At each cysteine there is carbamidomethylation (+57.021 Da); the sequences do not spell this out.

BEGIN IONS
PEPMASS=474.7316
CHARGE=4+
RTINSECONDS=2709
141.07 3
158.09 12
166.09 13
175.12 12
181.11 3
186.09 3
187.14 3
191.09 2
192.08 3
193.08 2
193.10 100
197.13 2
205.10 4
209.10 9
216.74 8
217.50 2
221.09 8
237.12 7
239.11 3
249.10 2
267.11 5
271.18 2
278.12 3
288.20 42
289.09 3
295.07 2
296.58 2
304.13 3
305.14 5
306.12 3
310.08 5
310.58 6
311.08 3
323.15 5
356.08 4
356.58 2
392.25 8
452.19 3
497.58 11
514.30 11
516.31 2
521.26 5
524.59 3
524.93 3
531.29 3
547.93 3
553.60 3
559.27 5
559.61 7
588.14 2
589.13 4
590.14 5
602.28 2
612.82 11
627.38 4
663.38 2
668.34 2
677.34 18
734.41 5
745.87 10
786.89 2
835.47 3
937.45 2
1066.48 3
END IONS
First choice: GYNAHEYYDRLPELR - confident, 99%
Mods: none
Share of listed intensity explained: 69%
From protein: Glycogen phosphorylase, brain form (PYGB, Q3B7M9)
Position in protein: 726-740
Observed mass: 1894.897 Da
Stretches of unproven order: G1-Y2, Y8-D9, P12-E13
Marked peaks: a2 at 193.10 | y2 at 288.20 | y10++ at 677.34 | y1-NH3 at 158.09 | y1 at 175.12 | y9++ at 612.82 | y4 at 514.30 | y11+++ at 497.58 | y11++ at 745.87 | int. AH at 209.10 | b2 at 221.09 | y6++ at 392.25 | y13+++ 13C at 559.61 | int. HE at 267.11 | y12+++ at 521.26 | int. NAH at 323.15 | y13+++ at 559.27 | y5 at 627.38 | int. NA at 186.09 | y8++ at 531.29 | int. HE-CO at 239.11 | int. AH-CO at 181.11 | int. NAHE at 452.19 | int. HE-H2O at 249.10 | y10-H2O++ at 668.34 | y2-NH3 at 271.18

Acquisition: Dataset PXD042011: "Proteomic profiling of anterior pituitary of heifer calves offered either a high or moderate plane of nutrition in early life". The sample was obtained from Bos taurus. Conditions of this sample: material: anterior pituitary; time: 21 weeks of age. The protein sample was treated with trypsin for digestion. Instrument: Q Exactive HF, HCD.